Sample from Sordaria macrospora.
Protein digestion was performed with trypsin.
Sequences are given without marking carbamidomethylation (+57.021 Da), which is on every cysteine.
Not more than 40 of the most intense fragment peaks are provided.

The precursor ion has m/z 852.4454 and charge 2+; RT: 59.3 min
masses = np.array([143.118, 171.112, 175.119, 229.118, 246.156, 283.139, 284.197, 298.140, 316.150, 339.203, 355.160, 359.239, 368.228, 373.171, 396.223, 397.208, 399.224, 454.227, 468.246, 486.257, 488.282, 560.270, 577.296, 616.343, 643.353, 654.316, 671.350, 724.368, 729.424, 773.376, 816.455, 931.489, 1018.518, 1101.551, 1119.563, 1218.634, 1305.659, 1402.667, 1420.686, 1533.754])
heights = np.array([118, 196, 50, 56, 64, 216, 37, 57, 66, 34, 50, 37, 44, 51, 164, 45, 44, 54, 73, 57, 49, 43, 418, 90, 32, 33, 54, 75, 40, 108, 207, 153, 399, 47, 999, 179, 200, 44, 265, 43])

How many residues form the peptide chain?
A total of 16 residues.

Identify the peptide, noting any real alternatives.
1. AVIDSVTSDSIQEIAR (99%)

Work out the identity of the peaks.
  175.119 y1
  246.156 y2
  359.239 y3
  488.282 y4
  616.343 y5
  729.424 y6
  816.455 y7
  931.489 y8
  1018.518 y9
  1119.563 y10
  1218.634 y11
  1305.659 y12
  1420.686 y13
  1533.754 y14
  171.112 b2
  284.197 b3
  399.224 b4
  486.257 b5
  1101.551 y10-H2O
  1402.667 y13-H2O
  468.246 b5-H2O
  143.118 a2
  229.118 int(ID)
  298.140 int(IDS-H2O)
  316.150 int(IDS)

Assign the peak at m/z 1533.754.
m/z 1533.754: y14, the last 14 residues (IDSVTSDSIQEIAR), charge 1+.

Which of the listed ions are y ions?
y1, y2, y3, y4, y5, y6, y7, y8, y9, y10, y11, y12, y13 and y14.